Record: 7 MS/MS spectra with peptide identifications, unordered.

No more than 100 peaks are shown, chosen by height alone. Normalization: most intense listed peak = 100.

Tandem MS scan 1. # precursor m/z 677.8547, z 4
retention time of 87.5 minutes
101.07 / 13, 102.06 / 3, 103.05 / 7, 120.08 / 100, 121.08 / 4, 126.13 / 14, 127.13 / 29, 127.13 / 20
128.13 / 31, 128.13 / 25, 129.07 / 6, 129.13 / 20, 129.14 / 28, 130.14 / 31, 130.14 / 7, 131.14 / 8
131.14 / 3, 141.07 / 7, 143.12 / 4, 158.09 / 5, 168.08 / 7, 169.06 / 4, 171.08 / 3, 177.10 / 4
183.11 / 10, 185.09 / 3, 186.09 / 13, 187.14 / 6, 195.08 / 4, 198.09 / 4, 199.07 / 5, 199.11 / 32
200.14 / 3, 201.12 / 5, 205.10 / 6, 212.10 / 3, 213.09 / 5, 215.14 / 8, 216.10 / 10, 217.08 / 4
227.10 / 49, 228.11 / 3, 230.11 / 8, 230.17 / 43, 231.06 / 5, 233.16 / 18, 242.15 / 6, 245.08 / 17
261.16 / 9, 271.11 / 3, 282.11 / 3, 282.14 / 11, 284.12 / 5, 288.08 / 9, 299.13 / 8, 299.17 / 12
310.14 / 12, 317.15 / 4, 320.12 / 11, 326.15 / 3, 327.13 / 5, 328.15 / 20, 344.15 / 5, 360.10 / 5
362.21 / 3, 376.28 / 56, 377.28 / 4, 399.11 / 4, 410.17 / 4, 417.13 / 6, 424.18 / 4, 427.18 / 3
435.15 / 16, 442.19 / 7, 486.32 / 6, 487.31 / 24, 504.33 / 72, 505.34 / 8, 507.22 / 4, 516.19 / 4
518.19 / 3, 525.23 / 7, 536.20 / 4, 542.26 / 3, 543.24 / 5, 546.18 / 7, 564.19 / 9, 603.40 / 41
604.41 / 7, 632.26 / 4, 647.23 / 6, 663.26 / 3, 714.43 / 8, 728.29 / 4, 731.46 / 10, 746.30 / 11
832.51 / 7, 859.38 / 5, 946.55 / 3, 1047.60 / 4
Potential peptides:
#1 FGDDEVTIFIQGLPETNTQVQK[TMT6plex] (99%)
PTMs: a TMT 6/10/11-plex tag on K22 | Intensity explained: 88% | Observed mass: 2707.390 Da
Peak assignments:
- imm F, 120.08
- y2, 504.33
- y1, 376.28
- internal PE, 227.10
- tag ion, 230.17
- y3, 603.40
- internal PE-CO, 199.11
- reporter ion, 128.13
- reporter ion, 130.14
- reporter ion, 127.13
- reporter ion, 129.14
- reporter ion, 128.13
- y2-NH3, 487.31
- internal PET, 328.15
- reporter ion, 129.13
- reporter ion, 127.13
- internal IF-CO, 233.16
- internal DE, 245.08
- b4, 435.15
- reporter ion, 126.13
- imm Q, 101.07
- internal QG, 186.09
- internal PET-H2O, 310.14
- internal IQG, 299.17
- b7-H2O, 746.30
- b3, 320.12
- y4, 731.46
- internal TN, 216.10
- internal VT-H2O, 183.11
- internal GDD, 288.08
- b5, 564.19
- internal IF, 261.16
- y2 iso1, 505.34
- reporter ion, 131.14
- y4-NH3, 714.43
- internal TQ, 230.11
- internal TNT-H2O, 299.13
- internal TI, 215.14
- internal PETN, 442.19
- y3 iso1, 604.41
- y5, 832.51
- b5-H2O, 546.18
- reporter ion, 130.14
- internal TI-CO, 187.14
- y2-H2O, 486.32
- b2, 205.10
- internal GDDE, 417.13
- internal IQ, 242.15
- internal VT, 201.12
- internal DDE, 360.10
- internal DEV, 344.15
- b8-H2O, 859.38
- internal PETNT, 543.24
- internal DD, 231.06
- internal QG-CO, 158.09
- internal TNT, 317.15
- y7, 1047.60
- imm F iso1, 121.08
- internal TN-H2O, 198.09
- y1 iso1, 377.28
- a2, 177.10
- a5, 536.20
- internal DE-CO, 217.08
- b6, 663.26
- internal TIF, 362.21
- reporter ion, 131.14
- internal PE iso1, 228.11
- internal TQ-H2O, 212.10
- y6, 946.55
- imm E, 102.06

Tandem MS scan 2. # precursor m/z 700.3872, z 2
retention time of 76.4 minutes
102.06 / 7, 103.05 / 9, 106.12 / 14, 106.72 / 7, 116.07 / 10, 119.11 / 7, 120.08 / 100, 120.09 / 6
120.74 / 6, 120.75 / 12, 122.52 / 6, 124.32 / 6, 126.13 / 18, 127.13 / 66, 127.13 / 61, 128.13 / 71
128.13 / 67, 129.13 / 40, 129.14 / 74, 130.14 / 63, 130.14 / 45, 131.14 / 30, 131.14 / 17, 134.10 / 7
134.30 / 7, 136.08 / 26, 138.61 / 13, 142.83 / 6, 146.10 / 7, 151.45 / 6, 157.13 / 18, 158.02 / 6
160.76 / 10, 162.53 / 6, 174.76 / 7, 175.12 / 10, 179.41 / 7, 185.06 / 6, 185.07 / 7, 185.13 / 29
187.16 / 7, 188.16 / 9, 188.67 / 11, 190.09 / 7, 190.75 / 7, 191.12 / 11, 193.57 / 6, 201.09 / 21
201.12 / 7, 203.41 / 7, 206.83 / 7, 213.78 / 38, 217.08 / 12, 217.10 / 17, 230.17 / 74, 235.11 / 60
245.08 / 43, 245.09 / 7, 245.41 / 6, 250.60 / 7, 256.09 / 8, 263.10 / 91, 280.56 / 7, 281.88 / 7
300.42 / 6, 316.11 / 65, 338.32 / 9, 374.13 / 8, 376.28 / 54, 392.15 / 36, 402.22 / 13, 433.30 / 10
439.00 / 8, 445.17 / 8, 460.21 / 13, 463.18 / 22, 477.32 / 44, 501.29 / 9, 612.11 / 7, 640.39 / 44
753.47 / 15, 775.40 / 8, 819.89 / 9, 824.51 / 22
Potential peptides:
#1 FDEAIALYTK[TMT6plex] (99%)
PTMs: a TMT 6/10/11-plex tag on K10 | Intensity explained: 75% | Observed mass: 1398.760 Da
Peak assignments:
- imm F, 120.08
- b2, 263.10
- tag ion, 230.17
- reporter ion, 129.14
- reporter ion, 128.13
- reporter ion, 128.13
- reporter ion, 127.13
- internal DEA, 316.11
- reporter ion, 130.14
- reporter ion, 127.13
- a2, 235.11
- y1, 376.28
- reporter ion, 130.14
- y3, 640.39
- y2, 477.32
- internal DE, 245.08
- reporter ion, 129.13
- b3, 392.15
- reporter ion, 131.14
- internal AI, 185.13
- imm Y, 136.08
- b4, 463.18
- y5, 824.51
- internal EA, 201.09
- internal AI-CO, 157.13
- reporter ion, 126.13
- reporter ion, 131.14
- y4, 753.47
- internal DE-CO, 217.08
- b3-H2O, 374.13
- b4-H2O, 445.17
- imm E, 102.06
- b2-H2O, 245.09

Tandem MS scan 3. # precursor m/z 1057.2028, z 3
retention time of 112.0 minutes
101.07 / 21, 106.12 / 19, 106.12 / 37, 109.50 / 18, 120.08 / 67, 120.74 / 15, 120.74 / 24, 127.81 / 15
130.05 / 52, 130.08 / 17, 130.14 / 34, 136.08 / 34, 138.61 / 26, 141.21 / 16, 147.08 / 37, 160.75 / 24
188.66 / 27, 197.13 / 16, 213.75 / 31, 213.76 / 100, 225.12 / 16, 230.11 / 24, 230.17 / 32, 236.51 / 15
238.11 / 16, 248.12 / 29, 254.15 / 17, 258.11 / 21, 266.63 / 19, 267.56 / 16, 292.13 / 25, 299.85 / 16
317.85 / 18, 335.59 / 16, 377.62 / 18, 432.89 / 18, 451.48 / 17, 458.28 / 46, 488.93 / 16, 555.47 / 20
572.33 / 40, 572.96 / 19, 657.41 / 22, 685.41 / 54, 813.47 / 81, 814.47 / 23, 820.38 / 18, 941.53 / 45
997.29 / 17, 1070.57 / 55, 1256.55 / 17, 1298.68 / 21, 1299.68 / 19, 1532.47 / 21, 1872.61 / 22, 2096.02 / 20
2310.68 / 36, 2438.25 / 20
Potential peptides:
#1 [TMT6plex]-LDNLQQEIDFLTALYQAELSQMQTQ (90%)
PTMs: a TMT 6/10/11-plex tag on the N-terminus | Intensity explained: 43% | Observed mass: 3168.587 Da
Peak assignments:
- b5, 813.47
- imm F, 120.08
- b7, 1070.57
- b4, 685.41
- b2, 458.28
- b6, 941.53
- b3, 572.33
- y1, 147.08
- reporter ion, 130.14
- imm Y, 136.08
- tag ion, 230.17
- y2, 248.12
- y2-H2O, 230.11
- b5 iso1, 814.47
- a4, 657.41
- b9, 1298.68
- imm Q, 101.07
- b9 iso1, 1299.68

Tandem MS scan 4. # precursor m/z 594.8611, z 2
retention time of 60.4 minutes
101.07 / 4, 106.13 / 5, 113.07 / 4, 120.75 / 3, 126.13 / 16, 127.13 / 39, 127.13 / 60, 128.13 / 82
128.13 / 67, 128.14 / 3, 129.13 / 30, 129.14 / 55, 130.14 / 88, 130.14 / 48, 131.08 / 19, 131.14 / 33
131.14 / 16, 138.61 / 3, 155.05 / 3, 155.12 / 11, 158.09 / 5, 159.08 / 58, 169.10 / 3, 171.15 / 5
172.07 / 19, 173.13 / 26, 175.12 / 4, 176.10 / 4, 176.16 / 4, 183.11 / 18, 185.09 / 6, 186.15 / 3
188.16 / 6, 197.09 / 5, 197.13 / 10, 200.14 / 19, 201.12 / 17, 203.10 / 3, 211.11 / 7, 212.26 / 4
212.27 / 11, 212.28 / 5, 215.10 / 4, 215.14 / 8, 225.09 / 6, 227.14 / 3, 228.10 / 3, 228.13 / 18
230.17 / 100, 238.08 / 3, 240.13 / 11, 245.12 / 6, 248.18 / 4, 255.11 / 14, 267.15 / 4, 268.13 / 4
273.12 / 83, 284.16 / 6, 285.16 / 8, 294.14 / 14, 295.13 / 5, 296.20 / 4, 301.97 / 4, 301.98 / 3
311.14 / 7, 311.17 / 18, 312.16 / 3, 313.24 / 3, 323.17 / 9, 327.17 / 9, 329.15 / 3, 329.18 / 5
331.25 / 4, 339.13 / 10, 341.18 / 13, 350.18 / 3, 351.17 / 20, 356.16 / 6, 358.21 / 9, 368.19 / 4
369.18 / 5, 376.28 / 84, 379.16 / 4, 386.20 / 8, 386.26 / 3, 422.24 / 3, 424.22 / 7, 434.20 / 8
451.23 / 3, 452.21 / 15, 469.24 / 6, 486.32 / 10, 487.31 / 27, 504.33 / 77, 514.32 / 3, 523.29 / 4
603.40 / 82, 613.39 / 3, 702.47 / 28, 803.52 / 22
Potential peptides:
#1 TGNLTVVQK[TMT6plex] (99%)
PTMs: a TMT 6/10/11-plex tag on K9 | Intensity explained: 79% | Observed mass: 1187.708 Da
Peak assignments:
- tag ion, 230.17
- reporter ion, 130.14
- y1, 376.28
- b3, 273.12
- y3, 603.40
- reporter ion, 128.13
- y2, 504.33
- reporter ion, 128.13
- reporter ion, 127.13
- b2, 159.08
- reporter ion, 129.14
- reporter ion, 130.14
- reporter ion, 127.13
- reporter ion, 131.14
- reporter ion, 129.13
- y4, 702.47
- y2-NH3, 487.31
- internal TV-CO, 173.13
- y5, 803.52
- internal NL-CO, 200.14
- internal GN, 172.07
- internal NLT-H2O, 311.17
- internal TV-H2O, 183.11
- internal NL, 228.13
- internal TV, 201.12
- reporter ion, 126.13
- reporter ion, 131.14
- b3-H2O, 255.11
- internal LT-H2O, 197.13
- y2-H2O, 486.32
- a4, 358.21
- b4, 386.20
- internal GNL, 285.16
- internal LT, 215.14
- a3, 245.12
- b5-H2O, 469.24
- b4-NH3, 369.18
- internal NLT, 329.18
- imm Q, 101.07
- b4-H2O, 368.19
- reporter ion, 128.14

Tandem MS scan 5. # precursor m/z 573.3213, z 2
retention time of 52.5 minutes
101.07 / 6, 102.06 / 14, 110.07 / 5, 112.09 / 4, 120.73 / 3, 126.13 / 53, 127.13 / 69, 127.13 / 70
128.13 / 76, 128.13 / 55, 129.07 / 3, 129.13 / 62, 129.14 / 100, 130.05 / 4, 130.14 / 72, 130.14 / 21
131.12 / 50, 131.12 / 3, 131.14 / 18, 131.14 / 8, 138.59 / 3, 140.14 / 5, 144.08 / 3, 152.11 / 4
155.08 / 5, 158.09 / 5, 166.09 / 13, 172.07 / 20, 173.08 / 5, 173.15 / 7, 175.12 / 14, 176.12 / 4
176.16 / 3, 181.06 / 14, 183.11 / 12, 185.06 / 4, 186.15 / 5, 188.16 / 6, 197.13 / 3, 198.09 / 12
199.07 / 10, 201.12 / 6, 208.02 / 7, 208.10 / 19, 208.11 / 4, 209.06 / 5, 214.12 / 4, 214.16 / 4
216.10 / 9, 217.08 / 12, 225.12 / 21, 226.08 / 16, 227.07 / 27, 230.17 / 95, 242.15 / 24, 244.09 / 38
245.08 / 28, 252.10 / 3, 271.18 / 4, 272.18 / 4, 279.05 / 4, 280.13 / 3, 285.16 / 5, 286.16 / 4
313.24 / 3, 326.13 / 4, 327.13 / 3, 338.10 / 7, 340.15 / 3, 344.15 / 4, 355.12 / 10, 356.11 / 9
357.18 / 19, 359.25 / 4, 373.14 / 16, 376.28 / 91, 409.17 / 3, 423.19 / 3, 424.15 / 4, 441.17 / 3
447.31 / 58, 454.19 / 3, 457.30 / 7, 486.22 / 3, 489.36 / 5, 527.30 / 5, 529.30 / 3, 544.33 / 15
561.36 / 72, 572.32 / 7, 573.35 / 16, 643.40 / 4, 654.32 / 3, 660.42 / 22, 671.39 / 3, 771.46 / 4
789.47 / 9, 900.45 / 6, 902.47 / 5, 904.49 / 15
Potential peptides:
#1 IQDEVNAK[TMT6plex] (99%)
PTMs: a TMT 6/10/11-plex tag on K8 | Intensity explained: 68% | Observed mass: 1144.628 Da
Peak assignments:
- reporter ion, 129.14
- tag ion, 230.17
- y1, 376.28
- reporter ion, 128.13
- reporter ion, 130.14
- y3, 561.36
- reporter ion, 127.13
- reporter ion, 127.13
- reporter ion, 129.13
- y2, 447.31
- reporter ion, 128.13
- reporter ion, 126.13
- b2, 242.15
- y4, 660.42
- reporter ion, 130.14
- b2-NH3, 225.12
- b3, 357.18
- reporter ion, 131.14
- internal QDE, 373.14
- y6, 904.49
- y3-NH3, 544.33
- imm E, 102.06
- internal QDE-H2O, 355.12
- y5, 789.47
- reporter ion, 131.14
- imm Q, 101.07
- internal VNA, 285.16
- y5-H2O, 771.46
- y4-NH3, 643.40
- y1-NH3, 359.25
- internal DEV, 344.15
- internal DEV-H2O, 326.13
- a2, 214.16
- b4, 486.22
- b3-NH3, 340.15

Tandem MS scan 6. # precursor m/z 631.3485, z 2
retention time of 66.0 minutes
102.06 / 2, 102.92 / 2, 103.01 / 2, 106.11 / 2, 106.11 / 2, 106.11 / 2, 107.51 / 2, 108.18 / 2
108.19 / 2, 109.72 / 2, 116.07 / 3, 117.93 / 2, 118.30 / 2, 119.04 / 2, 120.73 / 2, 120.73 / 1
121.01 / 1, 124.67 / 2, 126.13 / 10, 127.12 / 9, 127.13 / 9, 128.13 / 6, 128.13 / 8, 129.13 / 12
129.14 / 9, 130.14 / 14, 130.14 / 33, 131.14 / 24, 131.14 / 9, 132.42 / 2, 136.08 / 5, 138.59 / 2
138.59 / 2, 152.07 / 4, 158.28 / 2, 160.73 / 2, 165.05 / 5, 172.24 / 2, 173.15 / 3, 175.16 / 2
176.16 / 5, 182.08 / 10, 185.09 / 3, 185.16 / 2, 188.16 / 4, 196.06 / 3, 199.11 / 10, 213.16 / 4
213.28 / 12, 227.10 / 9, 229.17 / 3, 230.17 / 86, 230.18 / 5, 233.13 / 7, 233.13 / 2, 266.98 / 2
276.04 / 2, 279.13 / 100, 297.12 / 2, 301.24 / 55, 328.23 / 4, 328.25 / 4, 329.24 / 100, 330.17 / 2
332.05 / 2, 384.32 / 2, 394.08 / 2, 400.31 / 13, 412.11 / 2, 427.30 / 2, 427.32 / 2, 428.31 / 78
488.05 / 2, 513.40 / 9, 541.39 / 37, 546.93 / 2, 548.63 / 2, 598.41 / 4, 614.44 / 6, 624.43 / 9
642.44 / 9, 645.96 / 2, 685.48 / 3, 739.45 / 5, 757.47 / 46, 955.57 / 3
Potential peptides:
#1 [TMT6plex]-VVLTDPEPY (99%)
PTMs: a TMT 6/10/11-plex tag on the N-terminus | Intensity explained: 84% | Observed mass: 1260.682 Da
Peak assignments:
- y2, 279.13
- b1, 329.24
- tag ion, 230.17
- b2, 428.31
- a1, 301.24
- b5, 757.47
- b3, 541.39
- reporter ion, 130.14
- reporter ion, 131.14
- reporter ion, 130.14
- a2, 400.31
- reporter ion, 129.13
- internal PE-CO, 199.11
- y1, 182.08
- reporter ion, 126.13
- reporter ion, 127.13
- reporter ion, 129.14
- b4, 642.44
- reporter ion, 131.14
- b4-H2O, 624.43
- a3, 513.40
- internal PE, 227.10
- reporter ion, 127.12
- reporter ion, 128.13
- reporter ion, 128.13
- a4, 614.44
- b5-H2O, 739.45
- imm Y, 136.08
- internal VL, 213.16
- internal VL-CO, 185.16
- internal LTD, 330.17
- imm E, 102.06

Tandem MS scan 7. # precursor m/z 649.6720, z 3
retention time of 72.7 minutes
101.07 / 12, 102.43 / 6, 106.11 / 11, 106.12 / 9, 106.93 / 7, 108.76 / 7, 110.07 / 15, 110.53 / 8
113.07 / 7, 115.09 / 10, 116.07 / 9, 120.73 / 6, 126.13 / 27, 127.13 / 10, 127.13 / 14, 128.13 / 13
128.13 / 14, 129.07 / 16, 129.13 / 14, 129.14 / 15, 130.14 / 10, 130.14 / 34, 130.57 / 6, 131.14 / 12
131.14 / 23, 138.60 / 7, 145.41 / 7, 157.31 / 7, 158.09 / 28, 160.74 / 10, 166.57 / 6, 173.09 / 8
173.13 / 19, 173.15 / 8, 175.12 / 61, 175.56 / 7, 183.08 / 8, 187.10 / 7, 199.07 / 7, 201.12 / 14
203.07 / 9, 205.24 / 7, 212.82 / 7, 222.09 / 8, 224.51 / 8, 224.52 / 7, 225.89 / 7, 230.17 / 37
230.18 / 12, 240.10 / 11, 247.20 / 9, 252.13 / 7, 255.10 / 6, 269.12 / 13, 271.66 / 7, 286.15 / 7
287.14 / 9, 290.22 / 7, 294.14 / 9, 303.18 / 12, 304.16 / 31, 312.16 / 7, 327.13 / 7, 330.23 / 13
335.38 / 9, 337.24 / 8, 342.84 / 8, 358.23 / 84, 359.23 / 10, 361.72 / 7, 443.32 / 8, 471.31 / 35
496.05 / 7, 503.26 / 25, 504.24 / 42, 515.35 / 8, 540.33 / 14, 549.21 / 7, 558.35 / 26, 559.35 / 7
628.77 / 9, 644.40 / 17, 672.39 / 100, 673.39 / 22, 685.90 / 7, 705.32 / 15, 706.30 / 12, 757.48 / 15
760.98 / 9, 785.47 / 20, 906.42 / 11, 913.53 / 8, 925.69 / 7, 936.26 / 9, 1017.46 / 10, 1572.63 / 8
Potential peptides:
#1 [TMT6plex]-QISNLQQSISDAEQ[Deamidated]R (95%)
PTMs: a TMT 6/10/11-plex tag on the N-terminus and deamidation on Q14 | Intensity explained: 64% | Observed mass: 1945.994 Da
Peak assignments:
- b4, 672.39
- b1, 358.23
- y1, 175.12
- y4, 504.24
- tag ion, 230.17
- b2, 471.31
- reporter ion, 130.14
- y2, 304.16
- y1-NH3, 158.09
- reporter ion, 126.13
- b3, 558.35
- reporter ion, 131.14
- b4 iso1, 673.39
- b5, 785.47
- internal IS-CO, 173.13
- a4, 644.40
- reporter ion, 129.14
- a5, 757.48
- reporter ion, 127.13
- b3-H2O, 540.33
- reporter ion, 128.13
- internal IS, 201.12
- reporter ion, 129.13
- reporter ion, 128.13
- a1, 330.23
- reporter ion, 131.14
- imm Q, 101.07
- y6, 706.30
- y8, 906.42
- b1 iso1, 359.23
- reporter ion, 127.13
- reporter ion, 130.14
- y9-NH3, 1017.46
- y2-NH3, 287.14
- internal SD, 203.07
- b6, 913.53
- a2, 443.32
- y2-H2O, 286.15
- b3 iso1, 559.35

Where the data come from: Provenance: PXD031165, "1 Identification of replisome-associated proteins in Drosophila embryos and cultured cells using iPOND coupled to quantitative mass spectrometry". Source species: Drosophila melanogaster. Recorded for this sample: material: whole embryos; time: 3-5 h after egg laying (post-MZT); extract: iPOND streptavidin pull-down of EdU-labelled nascent chromatin; multiplexed conditions: EdU pulse and thymidine chase replicates. The digestion used trypsin. MS/MS fragmentation: HCD.